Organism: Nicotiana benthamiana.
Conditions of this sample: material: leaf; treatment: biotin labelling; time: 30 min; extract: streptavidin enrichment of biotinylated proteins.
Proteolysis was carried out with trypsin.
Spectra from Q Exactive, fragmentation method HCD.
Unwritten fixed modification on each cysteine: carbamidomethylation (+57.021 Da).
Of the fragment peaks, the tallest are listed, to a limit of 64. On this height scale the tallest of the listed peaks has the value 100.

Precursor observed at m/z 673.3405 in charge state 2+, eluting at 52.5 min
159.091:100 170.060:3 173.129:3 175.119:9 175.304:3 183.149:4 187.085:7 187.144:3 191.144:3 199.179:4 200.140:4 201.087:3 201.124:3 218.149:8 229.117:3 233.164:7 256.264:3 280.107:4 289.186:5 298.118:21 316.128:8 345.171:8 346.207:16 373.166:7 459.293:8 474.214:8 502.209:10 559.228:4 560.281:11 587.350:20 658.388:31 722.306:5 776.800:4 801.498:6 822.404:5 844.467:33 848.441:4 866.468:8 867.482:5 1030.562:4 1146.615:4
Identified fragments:
159.091	imm. W
200.140	y2-H2O+
201.124	y2-NH3+
218.149	y2+
289.186	y3+
298.118	b2-H2O+
316.128	b2+
345.171	int(WW-CO)
346.207	y4+
373.166	int(WW)
459.293	y5+
474.214	a3+
502.209	b3+
587.350	y7+
658.388	y8+
844.467	y9+
Proposed peptide: [Acetyl]-SWWWAGAIGAAK
Assignment confidence: 99%
Modified residues: acetylation on the N-terminus
Backbone bonds with an ion: 8 of 11
Order taken from the database: S1-W2, G6-A7, A11-K12